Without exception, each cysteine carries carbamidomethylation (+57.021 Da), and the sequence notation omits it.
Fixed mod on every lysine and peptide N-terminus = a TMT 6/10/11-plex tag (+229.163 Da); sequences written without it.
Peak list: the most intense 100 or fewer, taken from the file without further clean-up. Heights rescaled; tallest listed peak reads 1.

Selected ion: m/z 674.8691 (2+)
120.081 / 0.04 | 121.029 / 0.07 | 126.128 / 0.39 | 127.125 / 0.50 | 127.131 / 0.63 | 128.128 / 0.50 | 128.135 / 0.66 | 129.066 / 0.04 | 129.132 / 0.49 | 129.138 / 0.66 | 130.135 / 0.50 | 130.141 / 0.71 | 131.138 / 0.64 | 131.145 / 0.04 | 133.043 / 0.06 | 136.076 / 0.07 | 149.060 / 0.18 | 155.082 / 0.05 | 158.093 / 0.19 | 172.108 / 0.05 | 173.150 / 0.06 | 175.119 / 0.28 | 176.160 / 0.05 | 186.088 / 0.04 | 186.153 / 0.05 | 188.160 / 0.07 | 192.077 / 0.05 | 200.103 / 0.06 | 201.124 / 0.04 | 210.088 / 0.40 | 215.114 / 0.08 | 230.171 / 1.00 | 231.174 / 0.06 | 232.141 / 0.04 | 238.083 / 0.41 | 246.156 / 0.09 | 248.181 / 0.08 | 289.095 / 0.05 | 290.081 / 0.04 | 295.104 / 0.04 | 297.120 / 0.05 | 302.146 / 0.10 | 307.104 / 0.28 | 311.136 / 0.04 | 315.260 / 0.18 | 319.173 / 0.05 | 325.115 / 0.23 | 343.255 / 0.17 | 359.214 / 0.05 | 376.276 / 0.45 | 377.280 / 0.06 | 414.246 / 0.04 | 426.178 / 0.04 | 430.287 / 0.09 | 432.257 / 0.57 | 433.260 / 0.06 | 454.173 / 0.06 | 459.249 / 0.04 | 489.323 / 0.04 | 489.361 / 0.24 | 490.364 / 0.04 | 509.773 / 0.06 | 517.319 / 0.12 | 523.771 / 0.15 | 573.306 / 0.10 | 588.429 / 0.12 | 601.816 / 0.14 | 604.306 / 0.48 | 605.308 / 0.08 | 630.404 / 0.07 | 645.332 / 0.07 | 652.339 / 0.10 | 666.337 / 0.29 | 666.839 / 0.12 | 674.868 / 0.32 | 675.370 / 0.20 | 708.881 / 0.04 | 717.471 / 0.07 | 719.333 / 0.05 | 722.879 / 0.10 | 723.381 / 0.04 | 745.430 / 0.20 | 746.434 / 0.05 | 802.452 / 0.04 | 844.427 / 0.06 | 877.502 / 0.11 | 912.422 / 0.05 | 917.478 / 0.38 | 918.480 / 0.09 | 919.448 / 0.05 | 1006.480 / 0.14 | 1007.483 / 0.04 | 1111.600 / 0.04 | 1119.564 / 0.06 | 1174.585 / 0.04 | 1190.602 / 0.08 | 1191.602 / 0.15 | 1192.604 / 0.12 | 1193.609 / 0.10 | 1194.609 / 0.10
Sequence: LSSLDGDLSGR
How sure: 0.99
Next best: none
Mods: only the fixed ones
Calculated monoisotopic mass: 1347.7197 Da
Explained intensity: 65%
From protein: Creatine kinase B-type (Ckb, Q04447)
Taxon: Mus musculus
Measured neutral mass: 1347.724 Da
Marked peaks:
126.128  reporter
127.125  reporter
127.131  reporter
128.128  reporter
128.135  reporter
129.132  reporter
129.138  reporter
130.135  reporter
130.141  reporter
131.138  reporter
131.145  reporter
158.093  y1-NH3
175.119  y1
215.114  y2-NH3
230.171  cleaved tag
231.174  cleaved tag 13C
232.141  y2
302.146  y3-NH3
315.260  a1
319.173  y3
343.255  b1
414.246  y4-H2O
430.287  b2
432.257  y4
433.260  y4 13C
489.323  a3
517.319  b3
604.306  y6
605.308  y6 13C
630.404  b4
674.868  prec^2
675.370  prec^2 13C
719.333  y7
745.430  b5
746.434  b5 13C
802.452  b6
917.478  b7
918.480  b7 13C
919.448  y9
1006.480  y10
1007.483  y10 13C

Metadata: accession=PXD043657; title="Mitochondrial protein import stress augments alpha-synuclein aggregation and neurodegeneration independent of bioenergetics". Sample source (organism): Mus musculus. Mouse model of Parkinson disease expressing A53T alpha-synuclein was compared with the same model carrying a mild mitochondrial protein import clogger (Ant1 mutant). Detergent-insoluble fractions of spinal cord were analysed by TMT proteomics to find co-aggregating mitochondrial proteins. Recorded for this sample: material: spinal cord, Triton X-100 insoluble fraction; extract: 0.5% Triton X-100 insoluble fraction. The digestion used trypsin. Data acquired on Orbitrap Fusion Lumos.